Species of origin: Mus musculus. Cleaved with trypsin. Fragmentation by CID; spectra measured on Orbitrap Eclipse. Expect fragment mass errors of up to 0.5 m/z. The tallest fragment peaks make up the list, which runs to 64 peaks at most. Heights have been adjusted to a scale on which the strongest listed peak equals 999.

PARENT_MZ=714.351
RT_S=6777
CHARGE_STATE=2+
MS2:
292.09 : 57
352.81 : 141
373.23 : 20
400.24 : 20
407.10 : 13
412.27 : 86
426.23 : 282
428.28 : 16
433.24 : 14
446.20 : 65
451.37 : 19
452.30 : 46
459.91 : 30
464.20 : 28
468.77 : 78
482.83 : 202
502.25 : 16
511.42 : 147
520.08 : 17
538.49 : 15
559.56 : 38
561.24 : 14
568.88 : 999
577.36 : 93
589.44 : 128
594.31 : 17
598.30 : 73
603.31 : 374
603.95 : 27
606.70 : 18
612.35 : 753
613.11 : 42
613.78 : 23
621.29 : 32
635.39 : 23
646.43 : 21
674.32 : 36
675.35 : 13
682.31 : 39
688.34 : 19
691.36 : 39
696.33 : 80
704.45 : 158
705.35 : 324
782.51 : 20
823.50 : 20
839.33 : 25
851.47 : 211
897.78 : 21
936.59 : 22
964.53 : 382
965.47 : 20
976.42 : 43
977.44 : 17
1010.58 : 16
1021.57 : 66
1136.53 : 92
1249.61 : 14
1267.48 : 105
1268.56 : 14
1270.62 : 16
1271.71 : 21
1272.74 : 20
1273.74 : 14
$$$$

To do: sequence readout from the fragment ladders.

The neutral mass is 1426.687 Da for the 2+ precursor at m/z 714.351.

y series, read from the C-terminus, beginning at water plus a proton (19.018):
y2 292.09: +273.07 = a gap consistent with C(+57.02) + L/I, or S + W
y4 464.20: +172.11 = a gap consistent with A + T, or D + G
y5 577.36: +113.16 = L/I
y7 839.33: +261.97 = a gap consistent with D + F, or D + M(+15.99), or M + M, or V + Y
y8 976.42: +137.09 = H
End of the y ladder to MH+: 451.27 = F with the terminal +304.21

b-ion ladder, read starting at the N-terminus, from a single proton (1.007):
b1 452.30: +451.29 = F with the terminal +304.21
b2 589.44: +137.14 = H
b3 704.45: +115.01 = D
b4 851.47: +147.02 = F
b5 964.53: +113.06 = L/I
b6 1021.57: +57.04 = G
b7 1136.53: +114.96 = D
The last b ion falls 273.15 short of MH+ minus water, which corresponds to a gap consistent with C(+57.02) + L/I, or S + W

So far the sequence reads (+304.21)-FHDFLGD[gap 273.07], with masses in place of the unread parts. Any L could be I.

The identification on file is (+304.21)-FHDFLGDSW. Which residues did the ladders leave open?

273.07 = SW (calculated 273.111)
The whole peptide comes to 1426.684 Da, against 1426.687 measured.

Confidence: 99%
Ion assignments: 292.09 is y2; 426.23 is b4++; 446.20 is y4-H2O; 452.30 is b1; 464.20 is y4; 482.83 is b5++; 511.42 is b6++; 568.88 is b7++; 577.36 is y5; 589.44 is b2; 603.31 is b8-H2O++; 612.35 is b8++; 704.45 is b3; 705.35 is parent-H2O++; 823.50 is a4; 839.33 is y7; 851.47 is b4; 936.59 is a5; 964.53 is b5; 965.47 is b5 13C; 976.42 is y8; 977.44 is y8 13C; 1021.57 is b6; 1136.53 is b7